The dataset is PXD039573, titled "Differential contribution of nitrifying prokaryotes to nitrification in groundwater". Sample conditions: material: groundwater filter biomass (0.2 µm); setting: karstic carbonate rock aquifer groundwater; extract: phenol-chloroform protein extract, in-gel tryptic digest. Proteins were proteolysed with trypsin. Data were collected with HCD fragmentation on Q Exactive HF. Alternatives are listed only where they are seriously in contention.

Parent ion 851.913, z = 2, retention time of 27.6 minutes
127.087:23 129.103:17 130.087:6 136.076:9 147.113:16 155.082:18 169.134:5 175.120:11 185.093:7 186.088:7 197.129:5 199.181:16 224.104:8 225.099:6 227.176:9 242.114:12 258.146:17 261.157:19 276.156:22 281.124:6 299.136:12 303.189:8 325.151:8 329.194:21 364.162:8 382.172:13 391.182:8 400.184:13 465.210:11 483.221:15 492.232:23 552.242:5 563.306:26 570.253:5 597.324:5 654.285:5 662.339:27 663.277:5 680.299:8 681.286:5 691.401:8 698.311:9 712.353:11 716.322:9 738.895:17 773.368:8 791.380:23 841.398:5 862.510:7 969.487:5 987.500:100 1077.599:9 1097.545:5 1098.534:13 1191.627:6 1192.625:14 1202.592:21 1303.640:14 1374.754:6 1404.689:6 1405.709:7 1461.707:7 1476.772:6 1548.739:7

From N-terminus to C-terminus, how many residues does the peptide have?
Residues: 17.

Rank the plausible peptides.
* GPSGTTSQPVEGLTDEK: 0.99

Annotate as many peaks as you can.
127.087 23 a2+
129.103 17 y1-H2O+
130.087 6 y1-NH3+
136.076 9 ?
147.113 16 y1+
155.082 18 b2+
169.134 5 internal-PV-CO
175.120 11 ?
185.093 7 internal-PS
186.088 7 ?
197.129 5 internal-PV
199.181 16 ?
224.104 8 b3-H2O+
225.099 6 ?
227.176 9 ?
242.114 12 b3+
258.146 17 y2-H2O+
261.157 19 ?
276.156 22 y2+
281.124 6 b4-H2O+
299.136 12 b4+
303.189 8 ?
325.151 8 ?
329.194 21 ?
364.162 8 ?
382.172 13 b5-H2O+
391.182 8 y3+
400.184 13 b5+
465.210 11 ?
483.221 15 b6-H2O+
492.232 23 y4+
552.242 5 ?
563.306 26 ?
570.253 5 b7-H2O+
597.324 5 internal-PVEGLT
654.285 5 ?
662.339 27 y6+
663.277 5 ?
680.299 8 ?
681.286 5 ?
691.401 8 ?
698.311 9 b8-H2O+
712.353 11 ?
716.322 9 b8+
738.895 17 ?
773.368 8 y7-H2O+
791.380 23 y7+
841.398 5 ?
862.510 7 ?
969.487 5 y9-H2O+
987.500 100 y9+
1077.599 9 ?
1097.545 5 y10-H2O+
1098.534 13 y10-NH3+
1191.627 6 ?
1192.625 14 ?
1202.592 21 y11+
1303.640 14 y12+
1374.754 6 ?
1404.689 6 y13+
1405.709 7 ?
1461.707 7 y14+
1476.772 6 ?
1548.739 7 y15+